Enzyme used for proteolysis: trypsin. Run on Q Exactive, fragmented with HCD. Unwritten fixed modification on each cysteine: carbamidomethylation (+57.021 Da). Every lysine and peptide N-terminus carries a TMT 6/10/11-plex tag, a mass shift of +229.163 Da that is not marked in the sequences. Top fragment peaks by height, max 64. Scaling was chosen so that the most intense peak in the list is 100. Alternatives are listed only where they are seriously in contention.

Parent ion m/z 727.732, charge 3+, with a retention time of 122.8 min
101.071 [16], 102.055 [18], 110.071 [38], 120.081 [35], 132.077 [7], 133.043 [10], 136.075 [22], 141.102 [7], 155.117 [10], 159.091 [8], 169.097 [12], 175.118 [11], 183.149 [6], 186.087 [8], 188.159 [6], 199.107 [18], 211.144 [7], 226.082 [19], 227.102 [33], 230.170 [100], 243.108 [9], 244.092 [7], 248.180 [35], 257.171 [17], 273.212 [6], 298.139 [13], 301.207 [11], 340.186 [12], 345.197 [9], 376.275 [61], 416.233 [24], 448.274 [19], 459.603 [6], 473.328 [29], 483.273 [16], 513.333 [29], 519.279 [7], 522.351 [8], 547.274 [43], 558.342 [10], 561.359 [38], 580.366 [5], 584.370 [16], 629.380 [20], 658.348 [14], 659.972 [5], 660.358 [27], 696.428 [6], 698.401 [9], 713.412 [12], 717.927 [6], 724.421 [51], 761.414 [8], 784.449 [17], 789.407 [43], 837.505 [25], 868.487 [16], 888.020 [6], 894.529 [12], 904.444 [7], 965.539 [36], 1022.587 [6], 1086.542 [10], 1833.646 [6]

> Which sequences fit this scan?
* AFLYLGQNNFAEAHK 0.99

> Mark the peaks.
376.275 = y1, 513.333 = y2, 257.171 = y2++, 584.370 = y3, 713.412 = y4, 784.449 = y5, 301.207 = b1, 448.274 = b2, 561.359 = b3, 724.421 = b4, 837.505 = b5, 894.529 = b6, 1022.587 = b7, 273.212 = a1, 696.428 = a4, 101.071 = Imm-Q, 102.055 = Imm-E, 110.071 = Imm-H, 120.081 = Imm-F, 136.075 = Imm-Y, 230.170 = tag ion